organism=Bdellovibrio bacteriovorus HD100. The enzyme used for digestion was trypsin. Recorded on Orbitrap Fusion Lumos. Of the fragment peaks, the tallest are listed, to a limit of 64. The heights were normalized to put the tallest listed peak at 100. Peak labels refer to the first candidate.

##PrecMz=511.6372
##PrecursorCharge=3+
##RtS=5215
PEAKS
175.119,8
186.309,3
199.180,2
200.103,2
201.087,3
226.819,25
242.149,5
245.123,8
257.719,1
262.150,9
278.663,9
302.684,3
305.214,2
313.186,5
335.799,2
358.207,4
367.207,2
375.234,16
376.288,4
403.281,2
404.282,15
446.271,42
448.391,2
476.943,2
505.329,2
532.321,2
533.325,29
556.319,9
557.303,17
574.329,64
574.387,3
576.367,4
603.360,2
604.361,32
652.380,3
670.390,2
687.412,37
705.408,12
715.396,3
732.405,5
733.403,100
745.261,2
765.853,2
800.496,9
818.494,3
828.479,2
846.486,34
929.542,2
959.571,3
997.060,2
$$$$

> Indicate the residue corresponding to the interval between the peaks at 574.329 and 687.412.
It works out to 113.083, which fits leucine or isoleucine (L/I) (residue mass 113.084).

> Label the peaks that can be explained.
175.12: y1 +R; 262.15: y2 +S; 375.23: y3 +L; 446.27: y4 +A; 574.33: y5 +Q; 687.41: y6 +L; 800.50: y7 +L; 929.54: y8 +E; 404.28: b1 +(+304.21)-V; 533.33: b2 +E; 604.36: b3 +A; 733.40: b4 +E; 846.49: b5 +L; 959.57: b6 +L; 245.12: y2-NH3; 358.21: y3-NH3; 556.32: y5-H2O; 557.30: y5-NH3; 278.66: y5-H2O^2+; 670.39: y6-NH3; 715.40: b4-H2O; 828.48: b5-H2O; 376.29: a1; 505.33: a2; 576.37: a3; 705.41: a4; 818.49: a5; 200.10: int QA; 201.09: int EA; 242.15: int LQ; 313.19: int LQA; 305.21: whole tag

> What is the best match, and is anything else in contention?
(+304.21)-VEAELLQALSR
Assignment confidence: high, 99%

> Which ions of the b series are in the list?
b1, b2, b3, b4, b5 and b6.